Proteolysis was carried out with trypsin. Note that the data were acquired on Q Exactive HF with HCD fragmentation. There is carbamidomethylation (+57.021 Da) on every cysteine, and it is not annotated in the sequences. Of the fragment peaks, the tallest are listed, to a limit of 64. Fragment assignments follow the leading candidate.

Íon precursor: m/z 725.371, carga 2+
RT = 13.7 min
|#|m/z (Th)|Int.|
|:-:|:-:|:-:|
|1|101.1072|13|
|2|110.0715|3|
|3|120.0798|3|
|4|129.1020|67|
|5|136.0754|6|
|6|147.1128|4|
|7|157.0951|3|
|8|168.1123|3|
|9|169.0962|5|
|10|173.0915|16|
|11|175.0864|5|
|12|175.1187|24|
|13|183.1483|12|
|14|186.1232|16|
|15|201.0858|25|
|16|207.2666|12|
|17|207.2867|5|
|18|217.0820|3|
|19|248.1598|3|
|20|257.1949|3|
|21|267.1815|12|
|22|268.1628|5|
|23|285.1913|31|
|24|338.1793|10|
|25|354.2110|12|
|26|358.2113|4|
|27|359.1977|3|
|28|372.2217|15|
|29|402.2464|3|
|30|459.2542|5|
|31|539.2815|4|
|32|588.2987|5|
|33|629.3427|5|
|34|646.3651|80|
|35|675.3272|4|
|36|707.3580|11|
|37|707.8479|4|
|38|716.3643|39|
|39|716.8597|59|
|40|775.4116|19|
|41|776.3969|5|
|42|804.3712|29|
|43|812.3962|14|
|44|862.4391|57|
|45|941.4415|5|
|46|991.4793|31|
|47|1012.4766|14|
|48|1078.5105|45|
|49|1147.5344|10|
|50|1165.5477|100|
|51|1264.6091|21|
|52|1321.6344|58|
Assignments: a1 = 101.1072; F immonium = 120.0798; internal GV-CO = 129.1020; internal GV = 157.0951; b2-H2O = 168.1123; b2-NH3 = 169.0962; y1 = 175.1187; b2 = 186.1232; internal SE = 217.0820; a3 = 257.1949; b3-H2O = 267.1815; b3-NH3 = 268.1628; b3 = 285.1913; b4-H2O = 354.2110; b4 = 372.2217; y3 = 402.2464; b5 = 459.2542; b6 = 588.2987; y5-NH3 = 629.3427; y5 = 646.3651; b7 = 675.3272; precursor-H2O^2 = 716.3643; precursor-NH3^2 = 716.8597; y6 = 775.4116; b8 = 804.3712; y7 = 862.4391; y8 = 991.4793; y9 = 1078.5105; y10-H2O = 1147.5344; y10 = 1165.5477; y11 = 1264.6091; y12 = 1321.6344
Top hit: KGVSSESEPFNLR, confident
Mods: none | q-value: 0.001 | Order not fixed by the main ion series: P9-F10, N11-L12